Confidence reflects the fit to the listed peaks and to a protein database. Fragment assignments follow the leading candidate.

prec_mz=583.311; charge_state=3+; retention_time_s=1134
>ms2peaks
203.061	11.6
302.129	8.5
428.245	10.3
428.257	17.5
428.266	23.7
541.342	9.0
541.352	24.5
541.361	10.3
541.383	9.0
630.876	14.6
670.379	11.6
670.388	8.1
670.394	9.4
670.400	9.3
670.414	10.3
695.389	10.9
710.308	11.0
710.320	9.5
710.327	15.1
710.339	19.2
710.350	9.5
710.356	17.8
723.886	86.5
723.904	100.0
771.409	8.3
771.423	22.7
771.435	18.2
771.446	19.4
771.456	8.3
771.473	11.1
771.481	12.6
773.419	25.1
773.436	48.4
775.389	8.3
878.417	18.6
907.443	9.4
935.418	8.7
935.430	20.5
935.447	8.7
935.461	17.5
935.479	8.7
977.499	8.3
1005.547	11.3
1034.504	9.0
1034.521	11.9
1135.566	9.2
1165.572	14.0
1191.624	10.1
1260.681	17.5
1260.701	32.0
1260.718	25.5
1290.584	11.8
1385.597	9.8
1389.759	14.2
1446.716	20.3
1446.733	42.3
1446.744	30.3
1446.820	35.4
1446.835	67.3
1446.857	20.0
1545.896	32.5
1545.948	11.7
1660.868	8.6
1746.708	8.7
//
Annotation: y13(2+) = 723.886 | y14 = 1545.896 | y11 = 1260.701 | y13 = 1446.744 | y14(2+) = 773.419 | y4 = 428.266 | b8 = 878.417 | y7 = 771.435 | int. RAVT = 428.257 | y11(2+) = 630.876 | y12 = 1389.759 | b2 = 203.061 | y12(2+) = 695.389 | y5 = 541.342 | y15 = 1660.868 | b3 = 302.129 | b9 = 977.499 | y6 = 670.388
First choice: SDVGEYRAVTELGRPV
Confidence: very strong
Modified residues: none | Calculated monoisotopic mass: 1746.8901 Da | Matched intensity: 31% | Cleavages seen: 10 of 15 | Source protein: HLA class II histocompatibility antigen, DR beta 3 chain (HLA-DRB3, P79483) | Observed mass: 1746.911 Da | Residues the ladder does not order: Y6-A8, G13-V16

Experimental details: The sample comes from Homo sapiens. Experimental condition: run type: fraction series; strain: IHW09075; material: HLA-homozygous B lymphoblastoid cells; medium: RPMI with 15% fetal bovine serum and sodium pyruvate; extract: HLA-DQ-bound peptides (SPVL3 antibody affinity eluate); fraction: RP-HPLC fraction 20. No protease was added before measurement. Acquisition instrument: TripleTOF 5600.